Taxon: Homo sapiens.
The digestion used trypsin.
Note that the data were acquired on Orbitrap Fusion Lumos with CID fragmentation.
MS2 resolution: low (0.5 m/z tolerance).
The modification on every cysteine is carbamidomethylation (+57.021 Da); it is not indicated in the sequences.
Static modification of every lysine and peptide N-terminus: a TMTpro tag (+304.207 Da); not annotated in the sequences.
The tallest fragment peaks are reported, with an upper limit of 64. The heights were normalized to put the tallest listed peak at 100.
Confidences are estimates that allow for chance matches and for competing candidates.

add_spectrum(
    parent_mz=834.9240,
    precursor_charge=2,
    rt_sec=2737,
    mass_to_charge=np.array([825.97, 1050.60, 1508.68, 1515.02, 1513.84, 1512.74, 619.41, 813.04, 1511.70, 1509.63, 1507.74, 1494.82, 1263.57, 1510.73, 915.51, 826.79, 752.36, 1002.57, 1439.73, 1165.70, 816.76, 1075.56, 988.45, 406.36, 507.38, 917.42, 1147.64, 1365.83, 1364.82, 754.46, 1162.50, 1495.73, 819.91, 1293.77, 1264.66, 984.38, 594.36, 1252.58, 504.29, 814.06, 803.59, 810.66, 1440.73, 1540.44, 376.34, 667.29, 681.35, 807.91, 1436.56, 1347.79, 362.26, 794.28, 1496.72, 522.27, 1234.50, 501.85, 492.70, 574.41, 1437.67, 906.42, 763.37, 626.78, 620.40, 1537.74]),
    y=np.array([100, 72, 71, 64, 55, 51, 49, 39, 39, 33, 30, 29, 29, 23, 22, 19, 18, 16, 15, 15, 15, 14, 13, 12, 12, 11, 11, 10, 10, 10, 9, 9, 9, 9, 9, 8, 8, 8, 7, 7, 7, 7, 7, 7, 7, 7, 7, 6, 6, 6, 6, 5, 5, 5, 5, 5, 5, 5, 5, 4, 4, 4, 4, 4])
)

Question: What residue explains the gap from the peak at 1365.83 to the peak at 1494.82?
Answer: The gap amounts to 128.99; the matching residue is glutamate (E) at residue mass 129.04.

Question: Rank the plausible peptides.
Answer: TTSSAYSYSLER (confidence 0.99)

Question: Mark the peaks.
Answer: 825.97 is parent-H2O^2 | 1494.82 is b11 | 1263.57 is y11 | 915.51 is b6 | 752.36 is b5 | 1002.57 is b7 | 1165.70 is b8 | 1075.56 is y9 | 988.45 is y8 | 406.36 is b1 | 507.38 is b2 | 917.42 is y7 | 1147.64 is b8-H2O | 1365.83 is b10 | 754.46 is y6 | 1162.50 is y10 | 1495.73 is b11+i | 1264.66 is y11+i | 594.36 is b3 | 1252.58 is b9 | 504.29 is y4 | 667.29 is y5 | 681.35 is b4 | 1347.79 is b10-H2O | 1234.50 is b9-H2O